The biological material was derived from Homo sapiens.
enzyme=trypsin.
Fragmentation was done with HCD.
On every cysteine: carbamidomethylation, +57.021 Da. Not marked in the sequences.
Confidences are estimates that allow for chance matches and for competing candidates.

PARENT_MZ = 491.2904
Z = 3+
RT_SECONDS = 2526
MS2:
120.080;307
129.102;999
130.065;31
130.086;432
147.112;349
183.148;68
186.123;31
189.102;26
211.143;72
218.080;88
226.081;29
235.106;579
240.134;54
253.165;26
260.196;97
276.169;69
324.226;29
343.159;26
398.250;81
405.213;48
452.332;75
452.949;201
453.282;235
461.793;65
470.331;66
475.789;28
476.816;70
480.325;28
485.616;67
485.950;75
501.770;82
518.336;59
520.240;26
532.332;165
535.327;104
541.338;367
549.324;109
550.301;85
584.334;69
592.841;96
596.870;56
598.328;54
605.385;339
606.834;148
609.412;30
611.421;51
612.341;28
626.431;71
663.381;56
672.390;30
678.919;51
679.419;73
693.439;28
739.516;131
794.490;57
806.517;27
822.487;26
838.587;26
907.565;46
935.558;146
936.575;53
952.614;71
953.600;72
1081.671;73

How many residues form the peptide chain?
A total of 12 residues.

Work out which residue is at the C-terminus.
Lysine, K.

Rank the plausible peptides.
N(deam)FKENVIRPILK
Certainty: confident, 99%

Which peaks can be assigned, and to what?
129.102 (y1-H2O); 235.106 (a2); 130.086 (y1-NH3); 541.338 (y9^2); 147.112 (y1); 605.385 (y10^2); 120.080 (imm(F)); 453.282 (y11^3 iso1); 452.949 (y11^3); 532.332 (y9-H2O^2); 606.834 (b10^2); 739.516 (y6); 260.196 (y2); 550.301 (b9^2); 501.770 (b8^2); 485.950 (parent-NH3^3 iso1); 679.419 (y11^2 iso1); 1081.671 (y9); 211.143 (int(PI)); 626.431 (y5); 476.816 (y8^2); 276.169 (int(FK)); 183.148 (int(PI-CO)); 485.616 (parent-NH3^3); 470.331 (y4); 596.870 (y10-NH3^2); 663.381 (b11^2); 598.328 (b10-NH3^2); 678.919 (y11^2); 405.213 (int(FKE)); 609.412 (y5-NH3); 324.226 (int(PIL)); 480.325 (int(IRPI)); 520.240 (b4); 343.159 (int(ENV)); 838.587 (y7)